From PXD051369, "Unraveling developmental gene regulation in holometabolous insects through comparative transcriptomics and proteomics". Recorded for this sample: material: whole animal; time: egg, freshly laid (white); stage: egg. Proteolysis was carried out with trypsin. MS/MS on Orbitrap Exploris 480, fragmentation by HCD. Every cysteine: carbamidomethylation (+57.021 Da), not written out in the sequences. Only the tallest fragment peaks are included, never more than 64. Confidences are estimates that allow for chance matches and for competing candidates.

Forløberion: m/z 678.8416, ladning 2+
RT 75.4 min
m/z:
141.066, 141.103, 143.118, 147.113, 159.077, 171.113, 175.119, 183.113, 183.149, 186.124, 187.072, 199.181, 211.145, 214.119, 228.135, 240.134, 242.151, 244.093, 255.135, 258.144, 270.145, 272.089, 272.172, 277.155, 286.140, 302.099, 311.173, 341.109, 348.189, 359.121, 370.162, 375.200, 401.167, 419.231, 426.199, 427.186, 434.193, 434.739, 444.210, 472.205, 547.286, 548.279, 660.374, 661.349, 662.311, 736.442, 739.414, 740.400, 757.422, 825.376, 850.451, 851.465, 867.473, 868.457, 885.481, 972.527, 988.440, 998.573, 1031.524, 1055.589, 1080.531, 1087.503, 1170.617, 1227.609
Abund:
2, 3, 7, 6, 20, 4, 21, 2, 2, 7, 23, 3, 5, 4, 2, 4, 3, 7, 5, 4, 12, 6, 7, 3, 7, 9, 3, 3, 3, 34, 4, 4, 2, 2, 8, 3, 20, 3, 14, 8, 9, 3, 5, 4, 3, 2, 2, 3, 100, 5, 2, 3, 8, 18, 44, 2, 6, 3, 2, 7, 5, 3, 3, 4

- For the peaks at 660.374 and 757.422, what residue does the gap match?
  Observed difference: 97.048. Matching residue: proline (P). Residue mass: 97.053.

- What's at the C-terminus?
  R = arginine.

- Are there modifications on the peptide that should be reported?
  Yes. Present: deamidation on N3.

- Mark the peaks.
  143.12 is int(GI-CO) | 159.08 is a2 | 171.11 is int(GI) | 175.12 is y1 | 183.15 is int(PL-CO) | 187.07 is b2 | 211.15 is int(PL) | 240.13 is int(IGS-H2O) | 242.15 is int(IQ) | 244.09 is int(AN(deam)G) | 258.14 is int(IGS) | 286.14 is int(N(deam)GI) | 302.10 is b3 | 341.11 is b4-H2O | 359.12 is b4 | 444.21 is a5 | 472.21 is b5 | 547.29 is y5 | 660.37 is y6 | 739.41 is y7-H2O | 740.40 is y7-NH3 | 757.42 is y7 | 867.47 is y8-H2O | 868.46 is y8-NH3 | 885.48 is y8 | 998.57 is y9 | 1055.59 is y10 | 1170.62 is y11

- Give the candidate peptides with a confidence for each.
  DAN(deam)GIQPLIGSDR, 99%

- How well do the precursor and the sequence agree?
  A theoretical m/z of 678.8413 puts the error at +0.4 ppm.

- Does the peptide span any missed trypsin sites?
  Missed sites: 0.